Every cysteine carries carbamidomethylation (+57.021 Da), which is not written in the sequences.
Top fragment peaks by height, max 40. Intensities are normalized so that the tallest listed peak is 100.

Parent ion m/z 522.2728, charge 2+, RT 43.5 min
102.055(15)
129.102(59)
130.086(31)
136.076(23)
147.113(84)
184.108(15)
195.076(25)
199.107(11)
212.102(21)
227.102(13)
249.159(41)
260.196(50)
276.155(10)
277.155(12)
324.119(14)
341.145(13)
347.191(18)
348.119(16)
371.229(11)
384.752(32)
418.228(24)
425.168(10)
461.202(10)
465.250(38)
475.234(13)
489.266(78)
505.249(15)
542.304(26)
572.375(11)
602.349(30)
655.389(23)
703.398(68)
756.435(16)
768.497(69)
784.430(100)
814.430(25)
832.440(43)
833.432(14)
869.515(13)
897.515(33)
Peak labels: 147.113 is y1 | 276.155 is y2 | 347.191 is y3 | 418.228 is y4 | 489.266 is y5 | 602.349 is y6 | 703.398 is y7 | 832.440 is y8 | 465.250 is y9^2 | 212.102 is b2 | 341.145 is b3 | 129.102 is y1-18 | 130.086 is y1-17 | 814.430 is y8-18 | 195.076 is b2-17 | 324.119 is b3-17 | 425.168 is b4-17 | 184.108 is a2 | 199.107 is PE-28 internal | 227.102 is PE internal | 102.055 is imm(E)
Match: NPETLAAAEK
Confidence: 0.99
PTMs: none; Elemental formula: C44H74N12O17; Calculated monoisotopic mass: 1042.5295 Da; Precursor mass error: +1.5 ppm; Share of listed intensity explained: 55%; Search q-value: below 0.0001; Stretches of unproven order: none

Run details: Proteins were digested with trypsin. How were the spectra acquired? On Orbitrap Exploris 480, using HCD.